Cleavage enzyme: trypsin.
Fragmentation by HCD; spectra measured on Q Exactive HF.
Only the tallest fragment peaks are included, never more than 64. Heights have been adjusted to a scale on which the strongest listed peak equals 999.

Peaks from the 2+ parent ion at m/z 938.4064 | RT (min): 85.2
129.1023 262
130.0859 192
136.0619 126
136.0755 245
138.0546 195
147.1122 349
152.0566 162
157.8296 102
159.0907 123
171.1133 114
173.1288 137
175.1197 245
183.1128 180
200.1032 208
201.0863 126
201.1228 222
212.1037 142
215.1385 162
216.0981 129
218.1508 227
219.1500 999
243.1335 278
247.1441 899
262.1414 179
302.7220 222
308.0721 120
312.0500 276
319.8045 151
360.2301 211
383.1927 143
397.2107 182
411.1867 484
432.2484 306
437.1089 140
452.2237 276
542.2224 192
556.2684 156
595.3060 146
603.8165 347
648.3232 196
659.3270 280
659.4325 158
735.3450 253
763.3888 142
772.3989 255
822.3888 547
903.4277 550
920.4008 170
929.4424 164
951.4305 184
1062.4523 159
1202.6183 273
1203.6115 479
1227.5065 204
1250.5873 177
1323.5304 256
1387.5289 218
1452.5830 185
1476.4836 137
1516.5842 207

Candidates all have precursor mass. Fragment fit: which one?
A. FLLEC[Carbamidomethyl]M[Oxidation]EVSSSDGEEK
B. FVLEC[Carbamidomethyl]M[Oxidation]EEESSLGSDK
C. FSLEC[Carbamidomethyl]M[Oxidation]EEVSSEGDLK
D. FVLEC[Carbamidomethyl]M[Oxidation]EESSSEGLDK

D (FVLEC[Carbamidomethyl]M[Oxidation]EESSSEGLDK).

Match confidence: almost certain
Annotation:
y1-H2O+	129.10
y1-NH3+	130.09
y1+	147.11
a2+	219.15
b2+	247.14
y2+	262.14
b3+	360.23
y4+	432.25
y6+	648.32
y7+	735.35
y8+	822.39
y9+	951.43
y10-H2O+	1062.45
y11+	1227.51
y12+	1387.53
y13-CH4SO+	1452.58
y13+	1516.58